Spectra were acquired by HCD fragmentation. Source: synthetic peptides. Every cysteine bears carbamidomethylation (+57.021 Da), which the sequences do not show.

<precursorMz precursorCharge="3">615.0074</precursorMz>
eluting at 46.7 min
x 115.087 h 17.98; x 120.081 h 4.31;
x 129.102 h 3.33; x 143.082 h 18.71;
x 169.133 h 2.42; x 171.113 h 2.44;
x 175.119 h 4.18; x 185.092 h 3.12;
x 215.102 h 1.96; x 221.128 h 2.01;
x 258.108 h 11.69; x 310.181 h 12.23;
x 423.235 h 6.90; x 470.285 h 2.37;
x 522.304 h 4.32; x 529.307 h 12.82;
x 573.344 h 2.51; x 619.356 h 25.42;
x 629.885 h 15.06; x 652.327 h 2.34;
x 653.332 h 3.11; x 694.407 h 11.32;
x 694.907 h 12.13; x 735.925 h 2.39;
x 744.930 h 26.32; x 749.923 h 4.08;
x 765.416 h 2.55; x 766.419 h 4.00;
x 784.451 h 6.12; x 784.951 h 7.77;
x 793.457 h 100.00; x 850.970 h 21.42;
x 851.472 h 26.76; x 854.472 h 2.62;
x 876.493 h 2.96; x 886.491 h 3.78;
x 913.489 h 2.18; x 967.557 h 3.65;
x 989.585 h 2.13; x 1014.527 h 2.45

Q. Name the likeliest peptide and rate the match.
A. AADPTELRLGSLPVFTR
Confidence in the match: very strong

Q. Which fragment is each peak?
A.
- y1 +R, 175.119
- y3 +FT, 423.235
- y4 +V, 522.304
- y5 +P, 619.356
- y5++, 310.181
- y8 +GSL, 876.493
- y9 +L, 989.585
- y10++ +R, 573.344
- y11++ +L, 629.885
- y12++ +E, 694.407
- y13++ +T, 744.930
- y14++ +P, 793.457
- y14+++, 529.307
- y15++ +D, 850.970
- y16++ +A, 886.491
- b2 +AA, 143.082
- b3 +D, 258.108
- y13-H2O++, 735.925
- y14-H2O++, 784.451
- y14-NH3++, 784.951
- a2, 115.087
- int(LG), 171.113
- imm(F), 120.081
- y12++ 13C, 694.907
- y15++ 13C, 851.472